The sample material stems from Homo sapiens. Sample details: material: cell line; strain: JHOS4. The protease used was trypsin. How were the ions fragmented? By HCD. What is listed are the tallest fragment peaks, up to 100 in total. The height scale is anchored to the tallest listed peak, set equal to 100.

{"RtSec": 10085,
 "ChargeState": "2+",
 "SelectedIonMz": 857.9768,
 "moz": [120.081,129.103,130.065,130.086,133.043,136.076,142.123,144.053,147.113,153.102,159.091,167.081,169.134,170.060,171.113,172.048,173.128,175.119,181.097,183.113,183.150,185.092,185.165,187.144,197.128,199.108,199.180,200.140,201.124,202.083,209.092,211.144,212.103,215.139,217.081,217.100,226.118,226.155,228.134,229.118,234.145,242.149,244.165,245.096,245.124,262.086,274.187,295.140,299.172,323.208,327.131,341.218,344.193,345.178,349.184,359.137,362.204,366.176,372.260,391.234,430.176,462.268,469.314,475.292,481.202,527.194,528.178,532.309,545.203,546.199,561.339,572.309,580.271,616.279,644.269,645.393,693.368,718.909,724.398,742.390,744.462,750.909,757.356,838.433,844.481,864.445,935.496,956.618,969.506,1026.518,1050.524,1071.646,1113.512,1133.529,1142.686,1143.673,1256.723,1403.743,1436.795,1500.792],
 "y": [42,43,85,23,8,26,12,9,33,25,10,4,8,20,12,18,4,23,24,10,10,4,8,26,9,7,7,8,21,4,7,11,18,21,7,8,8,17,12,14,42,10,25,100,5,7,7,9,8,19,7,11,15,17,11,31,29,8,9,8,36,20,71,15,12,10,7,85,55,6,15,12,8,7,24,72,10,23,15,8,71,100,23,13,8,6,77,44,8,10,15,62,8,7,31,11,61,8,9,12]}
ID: ITPM(ox)NADVIVLGLQSK
Match confidence: high, 99%
Competing matches: none in contention
Molecular formula: C75H131N19O24S; Theoretical neutral mass: 1713.9335 Da; Error: +3.2 ppm; Share of listed intensity explained: 46%; Cleavages seen: 12 of 15; Protein match: Actin filament-associated protein 1-like 2 (AFAP1L2, Q8N4X5); Neutral mass: 1713.939 Da
Interpreted peaks: 129.103 (y1-H2O) | 130.086 (y1-NH3) | 147.113 (y1) | 187.144 (a2) | 197.128 (b2-H2O) | 215.139 (b2) | 234.145 (y2) | 299.172 (int(GLQ)) | 344.193 (y3-H2O) | 345.178 (y3-NH3) | 359.137 (int(PM(ox)N)) | 362.204 (y3) | 430.176 (int(PM(ox)NA)) | 475.292 (y4) | 532.309 (y5) | 545.203 (int(PM(ox)NAD)) | 644.269 (int(PM(ox)NADV)) | 645.393 (y6) | 718.909 (y14-CH4SO++) | 742.390 (y14-NH3++) | 744.462 (y7) | 750.909 (y14++) | 956.618 (y9) | 1071.646 (y10) | 1142.686 (y11) | 1256.723 (y12)